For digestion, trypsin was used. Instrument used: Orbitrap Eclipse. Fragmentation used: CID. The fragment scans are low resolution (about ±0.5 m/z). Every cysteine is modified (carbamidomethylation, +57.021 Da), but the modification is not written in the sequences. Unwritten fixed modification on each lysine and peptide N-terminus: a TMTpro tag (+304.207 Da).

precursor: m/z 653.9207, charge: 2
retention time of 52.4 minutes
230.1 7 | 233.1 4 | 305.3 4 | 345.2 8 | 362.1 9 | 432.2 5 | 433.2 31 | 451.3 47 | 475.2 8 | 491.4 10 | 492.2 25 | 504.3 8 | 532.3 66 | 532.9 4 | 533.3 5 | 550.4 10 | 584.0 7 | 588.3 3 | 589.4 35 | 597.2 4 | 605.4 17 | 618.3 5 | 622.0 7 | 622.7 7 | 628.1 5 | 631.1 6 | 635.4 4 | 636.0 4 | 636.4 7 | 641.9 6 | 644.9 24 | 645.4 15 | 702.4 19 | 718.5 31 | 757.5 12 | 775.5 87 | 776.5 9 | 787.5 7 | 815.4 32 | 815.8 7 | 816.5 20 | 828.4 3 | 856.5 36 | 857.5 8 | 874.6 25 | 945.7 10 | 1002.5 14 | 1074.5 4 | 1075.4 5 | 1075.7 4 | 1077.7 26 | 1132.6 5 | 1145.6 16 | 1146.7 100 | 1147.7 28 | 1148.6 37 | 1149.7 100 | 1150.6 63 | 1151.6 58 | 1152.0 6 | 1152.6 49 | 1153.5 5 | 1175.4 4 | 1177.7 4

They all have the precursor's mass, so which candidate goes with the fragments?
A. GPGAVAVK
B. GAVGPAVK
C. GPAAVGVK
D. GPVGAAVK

GAVGPAVK, option B. The number of matched b and y ions is 6 for A, 12 for B, 6 for C and 6 for D.

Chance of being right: 99%
Fragment annotation:
y5 775.5
b3 532.3
y1 451.3
b7 856.5
b4 589.4
y4 718.5
b2 433.2
y6 874.6
p-H2O^2 644.9
b6 757.5
y2 550.4
y7 945.7
y5 13C 776.5
b1 362.1
a3 504.3